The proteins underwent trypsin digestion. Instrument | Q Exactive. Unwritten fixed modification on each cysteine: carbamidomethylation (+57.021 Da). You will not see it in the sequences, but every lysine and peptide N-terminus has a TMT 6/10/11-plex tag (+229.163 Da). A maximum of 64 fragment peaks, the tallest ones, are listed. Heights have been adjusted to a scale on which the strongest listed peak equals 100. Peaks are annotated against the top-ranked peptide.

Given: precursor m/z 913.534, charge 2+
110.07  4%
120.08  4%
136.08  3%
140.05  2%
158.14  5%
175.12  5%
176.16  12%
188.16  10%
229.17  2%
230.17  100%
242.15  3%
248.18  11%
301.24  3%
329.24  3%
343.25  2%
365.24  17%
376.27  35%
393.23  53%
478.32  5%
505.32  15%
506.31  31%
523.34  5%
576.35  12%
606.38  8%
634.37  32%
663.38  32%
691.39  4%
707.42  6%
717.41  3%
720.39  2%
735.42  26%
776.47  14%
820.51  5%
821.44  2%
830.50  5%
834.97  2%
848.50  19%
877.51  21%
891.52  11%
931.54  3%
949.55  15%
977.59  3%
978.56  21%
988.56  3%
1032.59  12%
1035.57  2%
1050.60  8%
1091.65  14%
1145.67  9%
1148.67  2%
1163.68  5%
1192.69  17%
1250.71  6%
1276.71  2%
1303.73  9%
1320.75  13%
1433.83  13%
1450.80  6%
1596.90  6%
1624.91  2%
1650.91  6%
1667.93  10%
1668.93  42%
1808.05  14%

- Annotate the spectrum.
  136.08 = imm. Y, 230.17 = whole tag, 242.15 = internal LQ, 365.24 = a1+, 376.27 = y1+, 393.23 = b1+, 478.32 = a2+, 505.32 = y2+, 506.31 = b2+, 576.35 = y3+, 606.38 = a3+, 634.37 = b3+, 663.38 = y4+, 707.42 = a4+, 735.42 = b4+, 776.47 = y5+, 820.51 = a5+, 830.50 = b5-H2O+, 848.50 = b5+, 877.51 = y6+, 931.54 = b6-H2O+, 949.55 = b6+, 978.56 = y7+, 1032.59 = b7-H2O+, 1050.60 = b7+, 1091.65 = y8+, 1145.67 = b8-H2O+, 1163.68 = b8+, 1192.69 = y9+, 1250.71 = b9+, 1303.73 = b10-H2O+, 1320.75 = y10+, 1433.83 = y11+, 1450.80 = b11+

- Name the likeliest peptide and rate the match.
  YLQTLTTISAEK (99%)